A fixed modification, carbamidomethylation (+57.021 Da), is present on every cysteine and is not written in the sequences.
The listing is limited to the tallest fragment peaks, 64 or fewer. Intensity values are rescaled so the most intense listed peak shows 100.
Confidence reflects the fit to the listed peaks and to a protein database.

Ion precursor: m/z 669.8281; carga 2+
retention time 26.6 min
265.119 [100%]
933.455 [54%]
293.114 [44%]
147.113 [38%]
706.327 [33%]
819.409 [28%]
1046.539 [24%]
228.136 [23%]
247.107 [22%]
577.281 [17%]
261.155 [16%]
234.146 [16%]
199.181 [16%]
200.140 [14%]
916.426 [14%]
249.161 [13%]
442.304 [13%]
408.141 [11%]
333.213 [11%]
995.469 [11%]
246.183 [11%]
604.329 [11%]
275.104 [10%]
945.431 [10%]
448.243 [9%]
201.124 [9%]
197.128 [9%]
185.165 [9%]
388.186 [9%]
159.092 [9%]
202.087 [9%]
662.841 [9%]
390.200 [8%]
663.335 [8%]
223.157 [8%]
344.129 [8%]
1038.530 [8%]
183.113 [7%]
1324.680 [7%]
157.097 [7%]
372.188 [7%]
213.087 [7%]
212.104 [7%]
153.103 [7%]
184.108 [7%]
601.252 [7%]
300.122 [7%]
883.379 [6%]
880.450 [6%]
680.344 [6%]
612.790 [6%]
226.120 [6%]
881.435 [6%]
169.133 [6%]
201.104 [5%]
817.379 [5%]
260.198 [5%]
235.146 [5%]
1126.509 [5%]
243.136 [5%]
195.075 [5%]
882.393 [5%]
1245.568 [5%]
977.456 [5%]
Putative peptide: EYINLEEDVSK
Confidence: high, 99%
Mods: none; Molecular formula: C58H91N13O23; Theoretical neutral mass: 1337.6351 Da; Precursor mass error: +4.9 ppm; Bond coverage: 9 of 10; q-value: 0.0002; Measured neutral mass: 1337.642 Da
Assignments:
mz,ion
147.113,y1
200.140,int(IN-CO)
228.136,int(IN)
234.146,y2
243.136,int(LE)
265.119,a2
275.104,b2-H2O
293.114,b2
333.213,y3
388.186,b3-H2O
448.243,y4
577.281,y5
706.327,y6
819.409,y7
916.426,y8-NH3
933.455,y8
1046.539,y9

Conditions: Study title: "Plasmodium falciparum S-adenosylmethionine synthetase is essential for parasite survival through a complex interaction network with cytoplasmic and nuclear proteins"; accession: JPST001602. Sample conditions: organism: Plasmodium falciparum; strain: NF54; extract: streptavidin pull-down of biotinylated proteins; method: nanoLC-MS/MS Orbitrap Exploris 480 DDA positive mode. For digestion, trypsin was used. The spectra were recorded with HCD fragmentation.